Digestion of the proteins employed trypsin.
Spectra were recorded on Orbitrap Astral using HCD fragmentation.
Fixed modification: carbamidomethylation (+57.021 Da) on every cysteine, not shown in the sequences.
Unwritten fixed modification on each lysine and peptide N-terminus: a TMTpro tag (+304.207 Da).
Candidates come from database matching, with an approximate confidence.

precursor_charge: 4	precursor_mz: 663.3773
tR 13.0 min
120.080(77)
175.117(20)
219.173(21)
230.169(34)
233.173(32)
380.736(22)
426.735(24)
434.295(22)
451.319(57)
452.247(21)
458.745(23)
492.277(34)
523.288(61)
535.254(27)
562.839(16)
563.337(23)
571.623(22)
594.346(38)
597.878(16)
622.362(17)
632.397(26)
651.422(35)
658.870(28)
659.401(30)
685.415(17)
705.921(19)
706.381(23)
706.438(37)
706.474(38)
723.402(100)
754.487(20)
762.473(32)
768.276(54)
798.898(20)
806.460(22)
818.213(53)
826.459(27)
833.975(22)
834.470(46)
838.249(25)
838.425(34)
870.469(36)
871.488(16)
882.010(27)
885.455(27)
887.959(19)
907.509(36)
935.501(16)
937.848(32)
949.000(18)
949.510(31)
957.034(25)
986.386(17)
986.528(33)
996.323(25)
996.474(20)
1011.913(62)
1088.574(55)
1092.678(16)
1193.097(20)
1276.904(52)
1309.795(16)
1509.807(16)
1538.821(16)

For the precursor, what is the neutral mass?
2649.480 Da, from (m/z − 1.00728) × 4.

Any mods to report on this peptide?
Yes. Reportable: oxidation on M1.

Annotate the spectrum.
m/z 175.117: y1
m/z 754.487: y3
m/z 434.295: y4²⁺
m/z 562.839: y6²⁺
m/z 834.470: y12²⁺
m/z 594.346: y13³⁺
m/z 452.247: b1
m/z 523.288: b2
m/z 622.362: b3
m/z 723.402: b4
m/z 870.469: b5
m/z 882.010: y13-H2O²⁺
m/z 659.401: b4-CH4SO
m/z 1509.807: b12-NH3
m/z 658.870: precursor-H2O⁴⁺
m/z 120.080: immonium F

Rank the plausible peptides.
- M(+15.99)AVTFIGNSTAIQELFKR (confidence 99%)

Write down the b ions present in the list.
b1, b2, b3, b4 and b5.